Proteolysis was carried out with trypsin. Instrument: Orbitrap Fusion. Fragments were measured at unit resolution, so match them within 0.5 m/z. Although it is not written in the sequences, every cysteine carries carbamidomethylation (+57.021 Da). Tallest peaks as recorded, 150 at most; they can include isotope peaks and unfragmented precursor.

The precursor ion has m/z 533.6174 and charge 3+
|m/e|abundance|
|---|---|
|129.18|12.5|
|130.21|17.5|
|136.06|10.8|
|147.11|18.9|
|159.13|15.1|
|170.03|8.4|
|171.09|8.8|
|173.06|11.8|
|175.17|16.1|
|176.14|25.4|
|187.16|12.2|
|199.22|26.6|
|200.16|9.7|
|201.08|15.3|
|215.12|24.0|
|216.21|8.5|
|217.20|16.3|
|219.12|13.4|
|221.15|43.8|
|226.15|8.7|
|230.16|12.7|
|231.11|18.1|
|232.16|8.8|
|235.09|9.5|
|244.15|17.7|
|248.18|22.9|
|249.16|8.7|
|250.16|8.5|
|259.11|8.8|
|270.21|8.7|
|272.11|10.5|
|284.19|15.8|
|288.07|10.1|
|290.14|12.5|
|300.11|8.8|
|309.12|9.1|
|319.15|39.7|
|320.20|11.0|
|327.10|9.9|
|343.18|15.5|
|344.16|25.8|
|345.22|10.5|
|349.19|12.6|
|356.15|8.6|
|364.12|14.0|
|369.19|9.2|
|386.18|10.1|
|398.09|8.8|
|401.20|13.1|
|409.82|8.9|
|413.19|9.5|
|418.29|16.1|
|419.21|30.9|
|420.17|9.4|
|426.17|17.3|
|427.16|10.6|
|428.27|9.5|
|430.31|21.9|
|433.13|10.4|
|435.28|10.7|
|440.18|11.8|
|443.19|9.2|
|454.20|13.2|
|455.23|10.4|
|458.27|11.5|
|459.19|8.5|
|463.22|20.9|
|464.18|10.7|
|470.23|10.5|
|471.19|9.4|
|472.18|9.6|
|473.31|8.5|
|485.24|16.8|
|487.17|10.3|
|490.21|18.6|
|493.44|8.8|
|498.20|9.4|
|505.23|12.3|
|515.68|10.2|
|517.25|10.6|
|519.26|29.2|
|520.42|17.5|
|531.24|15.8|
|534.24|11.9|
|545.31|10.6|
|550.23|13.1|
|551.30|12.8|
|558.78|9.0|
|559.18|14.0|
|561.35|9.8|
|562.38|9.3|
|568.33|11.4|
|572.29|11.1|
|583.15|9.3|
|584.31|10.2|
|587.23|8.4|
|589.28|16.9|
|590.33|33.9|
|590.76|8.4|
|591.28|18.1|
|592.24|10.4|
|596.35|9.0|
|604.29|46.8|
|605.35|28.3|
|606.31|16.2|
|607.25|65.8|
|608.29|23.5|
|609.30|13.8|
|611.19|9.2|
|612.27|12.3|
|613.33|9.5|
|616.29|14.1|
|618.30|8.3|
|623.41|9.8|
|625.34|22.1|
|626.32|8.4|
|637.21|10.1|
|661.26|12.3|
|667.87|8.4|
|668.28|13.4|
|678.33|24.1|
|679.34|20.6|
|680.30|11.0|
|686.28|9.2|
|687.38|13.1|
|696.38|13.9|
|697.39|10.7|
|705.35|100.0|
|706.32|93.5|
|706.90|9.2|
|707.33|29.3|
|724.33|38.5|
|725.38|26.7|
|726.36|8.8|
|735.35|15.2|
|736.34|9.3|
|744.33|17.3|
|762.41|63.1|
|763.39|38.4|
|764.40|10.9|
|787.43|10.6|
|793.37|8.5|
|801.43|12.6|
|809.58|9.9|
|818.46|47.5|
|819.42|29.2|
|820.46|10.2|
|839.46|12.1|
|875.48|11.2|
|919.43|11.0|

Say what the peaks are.
147.11 is y(1) +K; 248.18 is y(2) +T; 319.15 is y(3) +A; 418.29 is y(4) +V; 519.26 is y(5) +T; 590.33 is y(6) +A; 705.35 is y(7) +D; 762.41 is y(8) +G; 875.48 is y(9) +L; 735.35 is y(15)^2; 344.16 is b(3) +ELT; 568.33 is b(5) +HS; 625.34 is b(6) +G; 724.33 is b(7) +V; 419.21 is b(8)^2 +L; 505.23 is b(10)^2 +GD; 463.22 is b(4)-18; 607.25 is b(6)-18; 215.12 is a(2); 608.29 is b(6)-18 13C; 626.32 is b(6) 13C; 763.39 is y(8) 13C

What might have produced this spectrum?
ELTHSGVLGDATVATK
P(correct): 99%

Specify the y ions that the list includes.
y1, y2, y3, y4, y5, y6, y7, y8, y9 and y15.

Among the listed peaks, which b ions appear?
b3, b5, b6, b7, b8 and b10.

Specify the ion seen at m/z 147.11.
For m/z 147.11, the assignment is y(1): the last residue (K), charge 1+.

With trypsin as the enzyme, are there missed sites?
No missed cleavages.